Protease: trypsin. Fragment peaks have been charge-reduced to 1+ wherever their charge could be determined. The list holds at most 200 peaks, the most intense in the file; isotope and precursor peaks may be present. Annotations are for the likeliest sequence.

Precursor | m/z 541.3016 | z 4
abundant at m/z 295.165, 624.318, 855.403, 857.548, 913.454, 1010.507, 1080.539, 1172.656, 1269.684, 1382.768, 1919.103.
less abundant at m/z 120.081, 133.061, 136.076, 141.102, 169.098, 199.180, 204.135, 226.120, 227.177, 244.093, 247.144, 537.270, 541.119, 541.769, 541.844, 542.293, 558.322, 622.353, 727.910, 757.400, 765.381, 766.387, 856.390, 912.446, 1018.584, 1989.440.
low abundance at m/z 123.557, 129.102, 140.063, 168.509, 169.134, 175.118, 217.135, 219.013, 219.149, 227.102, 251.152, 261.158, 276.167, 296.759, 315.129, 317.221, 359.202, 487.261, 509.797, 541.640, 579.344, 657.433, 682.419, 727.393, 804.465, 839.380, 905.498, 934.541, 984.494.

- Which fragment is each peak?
  y1 +R (175.118), y3 +PS (359.202), y4 +Q (487.261), y5 +H (624.318), y9 (1018.584), y9²⁺ (509.797), y10²⁺ +P (558.322), y11 +G (1172.656), y12²⁺ +A (622.353), y18 (1919.103), b2 +DQ (244.093), b3 +A (315.129), AGP internal (226.120)

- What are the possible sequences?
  {"DQALLHQLAGPPALLHQPSR": "99%"}

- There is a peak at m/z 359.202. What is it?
  The signal at m/z 359.202 is annotated y3: the last 3 residues (PSR), charge 1+.